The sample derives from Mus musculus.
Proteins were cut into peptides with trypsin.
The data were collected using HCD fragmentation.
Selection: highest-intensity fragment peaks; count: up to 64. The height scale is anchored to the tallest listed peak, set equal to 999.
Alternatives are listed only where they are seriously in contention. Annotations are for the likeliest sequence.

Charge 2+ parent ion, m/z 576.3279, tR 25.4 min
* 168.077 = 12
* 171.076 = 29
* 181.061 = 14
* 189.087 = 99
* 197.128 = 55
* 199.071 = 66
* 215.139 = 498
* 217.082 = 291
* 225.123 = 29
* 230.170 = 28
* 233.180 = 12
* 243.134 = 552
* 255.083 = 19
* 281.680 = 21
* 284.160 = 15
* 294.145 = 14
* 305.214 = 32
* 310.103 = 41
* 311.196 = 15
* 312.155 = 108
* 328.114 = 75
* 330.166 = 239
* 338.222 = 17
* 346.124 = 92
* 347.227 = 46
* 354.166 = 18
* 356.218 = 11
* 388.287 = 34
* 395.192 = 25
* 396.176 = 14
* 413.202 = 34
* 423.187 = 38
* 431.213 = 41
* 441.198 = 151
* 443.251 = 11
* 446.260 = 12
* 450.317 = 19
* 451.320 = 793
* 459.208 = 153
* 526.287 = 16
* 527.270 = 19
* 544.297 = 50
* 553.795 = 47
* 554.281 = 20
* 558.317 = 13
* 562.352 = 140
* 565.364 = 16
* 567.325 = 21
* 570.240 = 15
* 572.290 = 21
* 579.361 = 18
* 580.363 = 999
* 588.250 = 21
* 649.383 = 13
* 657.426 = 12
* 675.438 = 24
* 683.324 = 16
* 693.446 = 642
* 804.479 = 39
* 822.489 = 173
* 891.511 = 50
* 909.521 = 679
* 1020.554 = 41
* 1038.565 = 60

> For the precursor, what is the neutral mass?
Using (m/z − 1.00728) × 2, the mass is 1150.641 Da.

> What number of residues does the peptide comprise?
Length: 7 residues.

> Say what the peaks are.
451.320 y1 +K[TMTpro], 580.363 y2 +E, 693.446 y3 +L, 822.489 y4 +E, 909.521 y5 +S, 1038.565 y6 +E, 243.134 b2 +IE, 330.166 b3 +S, 459.208 b4 +E, 572.290 b5 +L, 562.352 y2-H2O, 675.438 y3-H2O, 804.479 y4-H2O, 891.511 y5-H2O, 446.260 y5-H2O++, 1020.554 y6-H2O, 225.123 b2-H2O, 312.155 b3-H2O, 441.198 b4-H2O, 554.281 b5-H2O, 683.324 b6-H2O, 215.139 a2, 431.213 a4, 544.297 a5, 567.325 p-H2O++, 189.087 internal ES-CO, 199.071 internal ES-H2O, 217.082 internal ES, 328.114 internal ESE-H2O, 346.124 internal ESE, 305.214 cleaved tag

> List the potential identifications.
- IESELEK[TMTpro], probability 0.85
- LESEIEK[TMTpro], probability 0.05
- LESELEK[TMTpro], probability 0.05

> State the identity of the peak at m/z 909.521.
The peak at m/z 909.521 is assigned to y5, which represents the last 5 residues (SELEK), charge 1+.

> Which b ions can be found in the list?
b2, b3, b4 and b5.